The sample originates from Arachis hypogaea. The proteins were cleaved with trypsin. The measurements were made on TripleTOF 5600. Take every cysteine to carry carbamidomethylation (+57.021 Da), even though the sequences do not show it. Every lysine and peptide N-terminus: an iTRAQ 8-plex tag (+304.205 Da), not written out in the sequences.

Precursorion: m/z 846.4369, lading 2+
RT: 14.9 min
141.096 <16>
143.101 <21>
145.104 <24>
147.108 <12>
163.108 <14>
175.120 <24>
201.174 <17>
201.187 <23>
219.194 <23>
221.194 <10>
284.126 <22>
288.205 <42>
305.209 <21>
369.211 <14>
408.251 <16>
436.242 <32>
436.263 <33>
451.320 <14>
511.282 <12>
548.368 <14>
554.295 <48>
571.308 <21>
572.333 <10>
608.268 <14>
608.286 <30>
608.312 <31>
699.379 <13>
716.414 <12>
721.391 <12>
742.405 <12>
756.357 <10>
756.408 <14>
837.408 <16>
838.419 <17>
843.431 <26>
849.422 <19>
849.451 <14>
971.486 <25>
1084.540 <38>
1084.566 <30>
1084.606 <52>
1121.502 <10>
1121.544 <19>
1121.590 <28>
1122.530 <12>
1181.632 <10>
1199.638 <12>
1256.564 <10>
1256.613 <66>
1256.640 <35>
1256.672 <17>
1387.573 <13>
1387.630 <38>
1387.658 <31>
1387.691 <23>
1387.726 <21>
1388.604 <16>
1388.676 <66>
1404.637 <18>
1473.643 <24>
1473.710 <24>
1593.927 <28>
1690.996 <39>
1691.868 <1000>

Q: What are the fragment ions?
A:
y1	175.120
y2	288.205
y5	571.308
y6	699.379
y7	756.408
y8	843.431
y9	971.486
y10	1084.566
y12	1256.613
b3	608.312
b4	721.391
b5	849.451
b8	1121.544
y5-NH3	554.295
b11-NH3	1387.658
a1	408.251
precursor	1691.868

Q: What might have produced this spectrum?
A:
#1 MGDLQSGQPGEIR, probability 99%

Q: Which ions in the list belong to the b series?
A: b3, b4, b5 and b8.

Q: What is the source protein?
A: Peroxidase (Ahy_A10g047994, A0A445B449), residues 304 to 316; it is shared, with other genes numbering 1.

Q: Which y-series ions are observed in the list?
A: y1, y2, y5, y6, y7, y8, y9, y10 and y12.

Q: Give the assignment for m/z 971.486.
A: m/z 971.486 is assigned as y9, that is, the last 9 residues (QSGQPGEIR), charge 1+.